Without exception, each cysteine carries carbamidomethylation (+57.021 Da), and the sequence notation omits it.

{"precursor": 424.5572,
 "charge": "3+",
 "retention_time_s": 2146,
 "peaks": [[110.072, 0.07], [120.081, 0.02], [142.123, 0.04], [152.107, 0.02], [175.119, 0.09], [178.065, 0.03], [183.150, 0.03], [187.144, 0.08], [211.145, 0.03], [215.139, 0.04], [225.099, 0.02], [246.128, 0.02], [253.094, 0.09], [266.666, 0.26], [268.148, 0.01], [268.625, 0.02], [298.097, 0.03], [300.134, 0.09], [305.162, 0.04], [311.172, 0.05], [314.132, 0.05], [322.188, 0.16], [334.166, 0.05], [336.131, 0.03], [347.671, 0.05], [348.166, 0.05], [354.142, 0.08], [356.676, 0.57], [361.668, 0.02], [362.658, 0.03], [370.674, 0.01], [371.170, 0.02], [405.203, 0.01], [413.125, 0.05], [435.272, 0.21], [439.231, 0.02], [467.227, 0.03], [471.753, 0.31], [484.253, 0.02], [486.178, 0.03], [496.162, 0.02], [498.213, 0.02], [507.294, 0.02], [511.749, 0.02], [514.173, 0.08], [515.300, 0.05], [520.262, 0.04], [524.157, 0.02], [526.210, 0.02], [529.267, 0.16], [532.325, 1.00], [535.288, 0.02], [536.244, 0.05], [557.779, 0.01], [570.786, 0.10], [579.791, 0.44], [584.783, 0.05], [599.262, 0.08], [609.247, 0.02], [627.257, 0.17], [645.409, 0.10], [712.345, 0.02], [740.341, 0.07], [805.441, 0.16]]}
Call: LTDHCLPLFR (high)
Intensity explained: 76% | Backbone bonds with an ion: 9 of 9
Peak identities:
y1+ 175.119
y2+ 322.188
y3+ 435.272
y4+ 532.325
y4++ 266.666
y5+ 645.409
y6+ 805.441
y7++ 471.753
y8++ 529.267
y9++ 579.791
b2+ 215.139
b4+ 467.227
b5+ 627.257
b5++ 314.132
b6+ 740.341
b6++ 370.674
y2-NH3+ 305.162
y4-NH3+ 515.300
y8-H2O++ 520.262
y9-H2O++ 570.786
b5-H2O+ 609.247
b6-H2O++ 361.668
a2+ 187.144
a4+ 439.231
a5+ 599.262
a6+ 712.345
int(LP-CO) 183.150
int(LP) 211.145
int(DH-CO) 225.099
int(DH) 253.094
int(HC) 298.097
int(TDH-H2O) 336.131
int(TDH) 354.142
int(DHC) 413.125
int(TDHC) 514.173
int(DHCL) 526.210
imm. H 110.072
imm. F 120.081

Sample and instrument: The peptide ions were fragmented by HCD. Sample: chemically synthesised peptides.